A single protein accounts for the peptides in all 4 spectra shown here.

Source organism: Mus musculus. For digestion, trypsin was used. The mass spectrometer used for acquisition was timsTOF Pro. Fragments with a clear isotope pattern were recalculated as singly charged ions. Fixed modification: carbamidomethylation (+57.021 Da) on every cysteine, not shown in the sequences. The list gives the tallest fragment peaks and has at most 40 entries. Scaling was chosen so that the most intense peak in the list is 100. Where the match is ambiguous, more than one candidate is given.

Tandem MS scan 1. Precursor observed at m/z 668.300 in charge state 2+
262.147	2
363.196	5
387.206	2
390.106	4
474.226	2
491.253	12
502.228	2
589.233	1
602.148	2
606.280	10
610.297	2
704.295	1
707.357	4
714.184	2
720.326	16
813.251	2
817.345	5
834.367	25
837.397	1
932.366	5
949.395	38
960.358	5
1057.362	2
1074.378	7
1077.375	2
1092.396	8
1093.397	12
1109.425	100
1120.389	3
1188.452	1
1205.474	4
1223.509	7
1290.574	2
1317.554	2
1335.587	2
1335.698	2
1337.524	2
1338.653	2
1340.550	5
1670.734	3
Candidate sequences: {"LICDNNDQTSR": 0.99}
Ions assigned:
- y2, 262.147
- y3, 363.196
- b3, 387.206
- int(CDN), 390.106
- y4-NH3, 474.226
- y4, 491.253
- b4, 502.228
- y5, 606.280
- y6, 720.326
- y7-NH3, 817.345
- y7, 834.367
- y8-NH3, 932.366
- y8, 949.395
- y9-NH3, 1092.396
- y9, 1109.425
- y10-NH3, 1205.474
- parent, 1335.587

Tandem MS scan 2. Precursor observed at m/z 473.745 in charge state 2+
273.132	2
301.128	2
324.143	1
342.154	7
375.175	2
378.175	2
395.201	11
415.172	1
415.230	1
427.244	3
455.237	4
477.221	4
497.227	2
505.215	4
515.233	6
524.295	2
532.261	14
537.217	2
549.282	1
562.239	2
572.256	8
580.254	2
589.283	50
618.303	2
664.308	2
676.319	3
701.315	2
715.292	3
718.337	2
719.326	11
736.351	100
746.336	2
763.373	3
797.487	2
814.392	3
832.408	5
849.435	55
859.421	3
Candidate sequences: {"PLFGHYGR": 0.99}
Ions assigned:
- int(HY-CO), 273.132
- int(HY), 301.128
- int(FGH), 342.154
- y3-NH3, 378.175
- y3, 395.201
- int(GHYG), 415.172
- b4, 415.230
- int(LFGH), 455.237
- int(FGHY), 505.215
- y4-NH3, 515.233
- y4, 532.261
- y5-NH3, 572.256
- y5, 589.283
- y6-NH3, 719.326
- y6, 736.351
- y7-NH3, 832.408
- y7, 849.435

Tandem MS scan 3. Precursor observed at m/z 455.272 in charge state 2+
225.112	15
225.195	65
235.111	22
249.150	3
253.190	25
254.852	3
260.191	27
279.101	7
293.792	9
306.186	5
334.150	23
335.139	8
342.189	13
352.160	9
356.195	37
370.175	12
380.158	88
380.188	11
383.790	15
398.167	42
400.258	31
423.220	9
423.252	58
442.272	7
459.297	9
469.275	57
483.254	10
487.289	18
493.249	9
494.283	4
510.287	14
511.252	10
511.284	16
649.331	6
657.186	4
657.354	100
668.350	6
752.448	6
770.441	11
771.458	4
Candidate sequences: {"(+26.02)-IIFSYIK": 0.90}
Ions assigned:
- a2, 225.195
- b2, 253.190
- int(FSY-H2O), 380.158
- int(FSY), 398.167
- b3, 400.258
- a4, 459.297
- b4-H2O, 469.275
- b4, 487.289
- y4, 510.287
- int(IFSY), 511.252
- y5, 657.354
- y6, 770.441

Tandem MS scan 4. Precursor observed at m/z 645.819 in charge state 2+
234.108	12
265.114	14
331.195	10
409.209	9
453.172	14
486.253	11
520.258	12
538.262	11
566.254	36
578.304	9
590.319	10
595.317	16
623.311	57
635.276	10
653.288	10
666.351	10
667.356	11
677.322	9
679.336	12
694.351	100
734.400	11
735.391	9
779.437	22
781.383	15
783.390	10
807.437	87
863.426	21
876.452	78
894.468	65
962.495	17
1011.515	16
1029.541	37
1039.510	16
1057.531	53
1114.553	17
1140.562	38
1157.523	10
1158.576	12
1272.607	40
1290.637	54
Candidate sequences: {"KIEDHAISYTN": 0.99}
Ions assigned:
- y2, 234.108
- int(EDHA), 453.172
- b4, 486.253
- b9-H2O(2+), 520.258
- a5, 595.317
- b5, 623.311
- a6, 666.351
- b6-NH3, 677.322
- b6, 694.351
- a7, 779.437
- b7, 807.437
- b8-H2O, 876.452
- b8, 894.468
- a9, 1029.541
- b9-H2O, 1039.510
- b9, 1057.531
- b10-H2O, 1140.562
- b10, 1158.576
- parent, 1290.637

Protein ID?
CUB and zona pellucida-like domain-containing protein 1 (Cuzd1, P70412).

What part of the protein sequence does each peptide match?
IIFSYIK (72-78), KIEDHAISYTN (330-340), PLFGHYGR (472-479), LICDNNDQTSR (501-511).

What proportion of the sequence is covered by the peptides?
Residue count: 37 covered of 607 total (6%).